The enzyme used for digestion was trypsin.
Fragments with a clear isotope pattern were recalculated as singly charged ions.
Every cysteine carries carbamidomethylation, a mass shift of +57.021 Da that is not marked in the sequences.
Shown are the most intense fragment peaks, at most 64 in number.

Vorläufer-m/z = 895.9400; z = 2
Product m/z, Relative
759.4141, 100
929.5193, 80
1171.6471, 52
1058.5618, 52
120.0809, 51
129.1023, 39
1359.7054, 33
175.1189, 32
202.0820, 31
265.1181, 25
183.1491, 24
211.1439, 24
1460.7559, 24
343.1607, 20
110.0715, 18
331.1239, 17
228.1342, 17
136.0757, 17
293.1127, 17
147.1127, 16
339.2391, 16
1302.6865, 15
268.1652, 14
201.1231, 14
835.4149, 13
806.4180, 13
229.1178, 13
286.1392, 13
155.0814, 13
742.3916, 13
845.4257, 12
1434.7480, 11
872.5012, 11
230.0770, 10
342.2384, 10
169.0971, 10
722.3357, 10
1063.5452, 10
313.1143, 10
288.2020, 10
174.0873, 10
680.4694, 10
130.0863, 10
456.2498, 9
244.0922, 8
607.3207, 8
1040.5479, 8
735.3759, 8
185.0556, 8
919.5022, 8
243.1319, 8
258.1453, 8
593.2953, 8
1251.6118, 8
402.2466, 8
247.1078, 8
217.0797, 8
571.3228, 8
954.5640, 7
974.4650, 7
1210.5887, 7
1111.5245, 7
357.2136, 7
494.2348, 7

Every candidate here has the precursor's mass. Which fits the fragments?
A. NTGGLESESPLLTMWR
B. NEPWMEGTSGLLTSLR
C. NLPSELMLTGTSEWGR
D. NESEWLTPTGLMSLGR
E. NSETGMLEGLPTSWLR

Choice E, NSETGMLEGLPTSWLR.

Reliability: 0.99
Ion assignments: {"a2": 174.0873, "y1": 175.1189, "int. LP-CO": 183.1491, "b2-NH3": 185.0556, "b2": 202.0820, "int. LP": 211.1439, "int. SE": 217.0797, "int. LE": 243.1319, "int. GLP": 268.1652, "int. PTS": 286.1392, "y2": 288.2020, "b3-H2O": 313.1143, "b3": 331.1239, "y6-NH3": 742.3916, "y6": 759.4141, "y7": 872.5012, "y8": 929.5193, "y9-H2O": 1040.5479, "y9": 1058.5618, "y10": 1171.6471, "y11": 1302.6865, "y12": 1359.7054, "y13": 1460.7559}